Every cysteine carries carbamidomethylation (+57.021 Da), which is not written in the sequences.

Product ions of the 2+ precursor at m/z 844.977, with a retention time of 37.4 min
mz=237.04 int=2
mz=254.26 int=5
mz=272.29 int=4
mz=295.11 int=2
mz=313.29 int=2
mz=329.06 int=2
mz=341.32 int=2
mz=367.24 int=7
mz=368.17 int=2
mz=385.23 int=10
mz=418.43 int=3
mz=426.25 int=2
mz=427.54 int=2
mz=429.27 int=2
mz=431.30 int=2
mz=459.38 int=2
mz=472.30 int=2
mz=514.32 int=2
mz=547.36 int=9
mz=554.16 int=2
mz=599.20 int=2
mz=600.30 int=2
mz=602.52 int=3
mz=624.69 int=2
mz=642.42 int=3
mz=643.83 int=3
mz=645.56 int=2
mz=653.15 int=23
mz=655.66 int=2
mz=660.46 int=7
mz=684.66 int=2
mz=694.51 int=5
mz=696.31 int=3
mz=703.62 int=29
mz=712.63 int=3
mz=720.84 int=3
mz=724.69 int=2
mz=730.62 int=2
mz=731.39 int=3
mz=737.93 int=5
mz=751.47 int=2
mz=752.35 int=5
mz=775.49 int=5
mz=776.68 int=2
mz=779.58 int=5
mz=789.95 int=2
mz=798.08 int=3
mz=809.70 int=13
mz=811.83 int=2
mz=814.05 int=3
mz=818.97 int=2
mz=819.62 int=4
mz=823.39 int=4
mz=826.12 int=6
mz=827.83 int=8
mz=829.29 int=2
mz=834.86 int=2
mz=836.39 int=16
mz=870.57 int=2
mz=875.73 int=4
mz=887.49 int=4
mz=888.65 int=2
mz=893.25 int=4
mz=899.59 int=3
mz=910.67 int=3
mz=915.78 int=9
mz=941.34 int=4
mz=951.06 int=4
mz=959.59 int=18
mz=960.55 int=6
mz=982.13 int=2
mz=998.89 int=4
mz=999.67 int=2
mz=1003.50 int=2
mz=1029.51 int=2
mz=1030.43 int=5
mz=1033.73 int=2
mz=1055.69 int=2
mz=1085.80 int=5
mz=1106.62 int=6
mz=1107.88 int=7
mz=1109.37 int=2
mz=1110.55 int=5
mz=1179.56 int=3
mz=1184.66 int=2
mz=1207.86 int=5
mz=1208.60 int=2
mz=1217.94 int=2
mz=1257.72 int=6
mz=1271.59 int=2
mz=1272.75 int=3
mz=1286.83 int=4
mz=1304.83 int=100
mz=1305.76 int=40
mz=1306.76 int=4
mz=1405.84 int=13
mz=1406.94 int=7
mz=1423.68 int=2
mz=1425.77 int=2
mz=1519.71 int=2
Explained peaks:
- y12, 1304.83
- y12 isotope, 1305.76
- y13(2+), 703.62
- y12(2+), 653.15
- y9, 959.59
- y13, 1405.84
- b4, 385.23
- y5, 547.36
- b4-H2O, 367.24
- y6, 660.46
- y13 isotope, 1406.94
- y9 isotope, 960.55
- y10, 1106.62
- y11, 1207.86
- y7, 775.49
- y12-H2O, 1286.83
- y6-H2O, 642.42
- y4, 418.43
- b4-H2O isotope, 368.17
- b10, 1029.51
- y7 isotope, 776.68
Ranked matches:
  IGITPTFLADIELGTK (99%)
PTMs: none
Explained intensity: 53%
Bond coverage: 9 of 15
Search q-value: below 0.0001
Order not fixed by the main ion series: I1-I3, L8-A9, L13-K16

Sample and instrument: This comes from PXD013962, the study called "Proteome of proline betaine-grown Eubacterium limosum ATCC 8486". The sample material stems from Eubacterium limosum. The sample: strain: ATCC 8486; material: cells; medium: defined medium with 50 mM proline betaine; treatment: growth substrate proline betaine. The protease used was trypsin. Source instrument: Orbitrap Fusion. Fragment tolerance: 0.5 m/z.